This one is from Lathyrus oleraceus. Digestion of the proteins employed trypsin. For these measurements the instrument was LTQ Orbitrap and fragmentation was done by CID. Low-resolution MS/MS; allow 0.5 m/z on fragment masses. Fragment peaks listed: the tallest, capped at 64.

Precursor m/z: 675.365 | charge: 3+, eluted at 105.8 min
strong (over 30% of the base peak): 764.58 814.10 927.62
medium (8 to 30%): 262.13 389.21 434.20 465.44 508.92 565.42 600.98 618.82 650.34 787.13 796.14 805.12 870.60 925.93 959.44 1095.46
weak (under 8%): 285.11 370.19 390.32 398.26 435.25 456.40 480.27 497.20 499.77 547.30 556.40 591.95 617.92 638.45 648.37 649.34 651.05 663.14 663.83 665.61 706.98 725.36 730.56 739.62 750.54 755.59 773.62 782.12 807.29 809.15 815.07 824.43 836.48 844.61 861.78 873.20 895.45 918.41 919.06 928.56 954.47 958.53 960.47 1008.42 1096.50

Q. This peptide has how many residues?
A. It has 20 residues.

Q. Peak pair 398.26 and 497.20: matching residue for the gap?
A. Gap 98.94: valine (V), residue mass 99.07.

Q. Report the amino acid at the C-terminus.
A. Arginine, R.

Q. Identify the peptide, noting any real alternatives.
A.
1. GLNIVDLVALSGSHTIGDSR 0.99

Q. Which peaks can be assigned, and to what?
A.
  262.13 y2
  434.20 y4
  547.30 y5
  648.37 y6
  465.44 y9++
  508.92 y10++
  565.42 y11++
  600.98 y12++
  650.34 y13++
  706.98 y14++
  764.58 y15++
  814.10 y16++
  870.60 y17++
  927.62 y18++
  618.82 y18+++
  285.11 b3
  398.26 b4
  497.20 b5
  725.36 b7
  895.45 b9
  1095.46 b11
  739.62 b15++
  796.14 b16++
  925.93 b19++
  805.12 y16-H2O++
  480.27 b5-NH3
  787.13 b16-H2O++
  435.25 y4 isotope
  1096.50 b11 isotope

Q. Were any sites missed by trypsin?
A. Missed sites: 0.

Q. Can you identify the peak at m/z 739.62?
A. The ion at m/z 739.62 is b15++, corresponding to the first 15 residues (GLNIVDLVALSGSHT), charge 2+.

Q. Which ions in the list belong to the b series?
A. b3, b4, b5, b7, b9, b11, b15, b16 and b19.

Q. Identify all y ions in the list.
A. y2, y4, y5, y6, y9, y10, y11, y12, y13, y14, y15, y16, y17 and y18.